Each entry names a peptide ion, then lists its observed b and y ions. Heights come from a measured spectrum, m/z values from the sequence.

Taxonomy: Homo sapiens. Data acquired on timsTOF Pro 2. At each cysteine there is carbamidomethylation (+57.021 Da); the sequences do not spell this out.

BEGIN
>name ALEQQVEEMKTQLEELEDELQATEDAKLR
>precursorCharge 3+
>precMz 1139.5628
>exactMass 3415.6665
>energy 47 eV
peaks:
416.298 (456)[y3] 442.230 (1000)[b4]
637.341 (807)[y11(2+)] 669.357 (421)[b6]
893.930 (421)[b15(2+)] 1031.548 (930)[y9]
1273.675 (631)[y11] 1293.118 (772)[b22(2+)]
1408.163 (193)[b24(2+)] 1415.683 (509)[b12]
END

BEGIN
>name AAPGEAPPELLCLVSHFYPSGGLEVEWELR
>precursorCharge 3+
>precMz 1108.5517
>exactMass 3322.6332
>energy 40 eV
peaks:
297.156 (593)[b4] 426.198 (407)[b5]
497.235 (1000)[b6] 831.436 (306)[y6]
933.468 (435)[b10] 1002.994 (204)[y17(2+)]
1059.536 (111)[y18(2+)] 1365.683 (500)[y23(2+)]
1371.690 (213)[y12] 1414.210 (269)[y24(2+)]
1449.728 (306)[y25(2+)] 1454.205 (111)[b27(2+)]
1505.767 (194)[b15] 1534.754 (333)[y13]
1542.760 (361)[y27(2+)]
END

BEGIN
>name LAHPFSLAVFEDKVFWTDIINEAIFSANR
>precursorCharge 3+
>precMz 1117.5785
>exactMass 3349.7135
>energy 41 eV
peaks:
322.187 (1000)[b3] 360.199 (230)[y3]
447.231 (177)[y4] 594.299 (381)[y5]
707.383 (230)[y6] 732.378 (177)[y13(2+)]
766.425 (239)[b7] 777.919 (221)[b14(2+)]
778.421 (354)[y7] 837.462 (106)[b8]
851.454 (221)[b15(2+)] 936.530 (292)[b9]
944.493 (89)[b16(2+)] 1021.506 (372)[y9]
1052.531 (301)[b18(2+)] 1109.073 (416)[b19(2+)]
1134.568 (239)[y19(2+)] 1134.590 (434)[y10]
1165.615 (292)[b20(2+)] 1247.674 (106)[y11]
1322.676 (97)[b23(2+)] 1362.701 (89)[y12]
1379.218 (248)[b24(2+)] 1452.752 (186)[b25(2+)]
1463.749 (248)[y13] 1466.748 (230)[y25(2+)]
1515.274 (230)[y26(2+)] 1531.787 (195)[b27(2+)]
END

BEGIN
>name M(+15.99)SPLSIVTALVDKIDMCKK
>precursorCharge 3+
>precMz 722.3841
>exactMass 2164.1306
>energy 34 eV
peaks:
332.127 (145)[b3] 435.238 (348)[y3]
445.212 (464)[b4] 461.746 (783)[y7(2+)]
711.378 (304)[y12(2+)] 760.912 (290)[y13(2+)]
845.444 (493)[b8] 860.970 (667)[y15(2+)]
917.512 (1000)[y16(2+)] 922.485 (145)[y7]
966.039 (739)[y17(2+)] 1029.565 (783)[b10]
1037.512 (145)[y8] 1136.580 (319)[y9]
1249.664 (319)[y10]
END

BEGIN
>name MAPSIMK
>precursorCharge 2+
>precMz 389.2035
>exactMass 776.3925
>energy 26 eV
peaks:
278.153 (645)[y2] 391.237 (900)[y3]
478.269 (256)[y4] 575.322 (578)[y5]
646.359 (1000)[y6]
END

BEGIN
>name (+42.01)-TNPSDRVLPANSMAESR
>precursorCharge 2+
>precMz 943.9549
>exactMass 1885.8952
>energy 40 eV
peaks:
262.151 (1000)[y2] 794.346 (458)[y7]
925.474 (506)[b8] 962.436 (289)[y9]
1174.589 (253)[y11]
END

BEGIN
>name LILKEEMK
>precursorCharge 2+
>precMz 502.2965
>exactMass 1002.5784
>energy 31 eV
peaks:
278.153 (762)[y2] 407.196 (905)[y3]
536.238 (1000)[y4] 664.333 (159)[y5]
777.417 (857)[y6]
END